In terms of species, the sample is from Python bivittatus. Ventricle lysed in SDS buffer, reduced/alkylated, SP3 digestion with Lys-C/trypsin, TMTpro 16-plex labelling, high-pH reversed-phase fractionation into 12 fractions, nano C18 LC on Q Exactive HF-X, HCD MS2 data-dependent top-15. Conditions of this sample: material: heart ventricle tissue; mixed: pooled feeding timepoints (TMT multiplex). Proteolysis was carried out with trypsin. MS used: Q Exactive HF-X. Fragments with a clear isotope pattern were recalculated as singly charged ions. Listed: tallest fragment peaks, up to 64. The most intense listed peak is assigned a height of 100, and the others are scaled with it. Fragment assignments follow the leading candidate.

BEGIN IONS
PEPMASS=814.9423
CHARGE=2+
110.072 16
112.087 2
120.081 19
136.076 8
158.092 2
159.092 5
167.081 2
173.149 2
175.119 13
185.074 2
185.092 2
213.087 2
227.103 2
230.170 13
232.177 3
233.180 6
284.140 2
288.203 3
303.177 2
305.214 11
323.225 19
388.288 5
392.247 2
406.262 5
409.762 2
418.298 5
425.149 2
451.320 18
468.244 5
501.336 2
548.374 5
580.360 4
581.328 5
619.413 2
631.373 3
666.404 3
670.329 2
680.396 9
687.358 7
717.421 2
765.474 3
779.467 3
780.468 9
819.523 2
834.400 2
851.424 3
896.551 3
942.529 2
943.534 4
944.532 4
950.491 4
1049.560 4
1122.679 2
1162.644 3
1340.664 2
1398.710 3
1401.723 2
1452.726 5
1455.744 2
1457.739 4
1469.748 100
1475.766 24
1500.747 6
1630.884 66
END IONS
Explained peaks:
m/z 175.119: y1
m/z 305.214: tag ion
m/z 680.396: b3
m/z 136.076: Imm-Y
m/z 687.358: y5
m/z 468.244: b1
m/z 159.092: Imm-W
m/z 581.328: b2
m/z 779.467: b4
m/z 942.529: b5
m/z 670.329: y5-NH3
m/z 112.087: Imm-R-NH3
m/z 303.177: y2
m/z 158.092: y1-NH3
Likeliest peptide: (+304.21)-M(+31.99)LVVYPWTQR (confidence 40%)
Observed mass: 1627.870 Da